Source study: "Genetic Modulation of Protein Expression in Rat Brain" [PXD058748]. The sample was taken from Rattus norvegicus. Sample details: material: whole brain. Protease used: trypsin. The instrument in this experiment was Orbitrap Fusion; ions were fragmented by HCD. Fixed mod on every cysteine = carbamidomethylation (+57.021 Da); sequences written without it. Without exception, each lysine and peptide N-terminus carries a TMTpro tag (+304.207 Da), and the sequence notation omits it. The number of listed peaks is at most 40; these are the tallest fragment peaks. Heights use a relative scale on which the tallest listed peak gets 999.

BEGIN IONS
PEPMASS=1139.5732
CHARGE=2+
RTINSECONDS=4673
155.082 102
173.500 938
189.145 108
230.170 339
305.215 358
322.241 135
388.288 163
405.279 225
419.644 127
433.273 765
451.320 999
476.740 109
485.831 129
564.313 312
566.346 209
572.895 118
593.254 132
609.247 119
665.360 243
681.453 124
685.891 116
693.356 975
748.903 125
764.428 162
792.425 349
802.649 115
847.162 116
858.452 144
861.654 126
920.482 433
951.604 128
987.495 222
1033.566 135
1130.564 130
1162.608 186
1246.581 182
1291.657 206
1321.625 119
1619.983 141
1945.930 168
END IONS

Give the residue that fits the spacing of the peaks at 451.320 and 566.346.
Gap 115.026: aspartate (D), residue mass 115.027.

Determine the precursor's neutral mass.
2277.132 Da, i.e. (m/z − 1.00728) × 2.

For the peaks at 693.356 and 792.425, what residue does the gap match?
For a gap of 99.069, the match is valine (V), with residue mass 99.068.

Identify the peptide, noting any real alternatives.
QMEVQLEEEYEDK
Estimated probability: 0.99
Next best: none close

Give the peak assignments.
whole tag: 305.22
a1: 405.28
b1: 433.27
y1: 451.32
b2: 564.31
y2: 566.35
a3: 665.36
b3: 693.36
a4: 764.43
b4: 792.43
y4: 858.45
b5: 920.48
y5: 987.50
b6: 1033.57
prec-H2O^2+: 1130.56
b7: 1162.61
b8: 1291.66

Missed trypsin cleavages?
None present.

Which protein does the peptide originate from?
Unconventional myosin-XVIIIa (Myo18a, D3ZFD0), residues 1600 to 1612.

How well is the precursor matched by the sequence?
Using the theoretical m/z of 1139.5739, one obtains an error of -0.6 ppm.

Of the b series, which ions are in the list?
b1, b2, b3, b4, b5, b6, b7 and b8.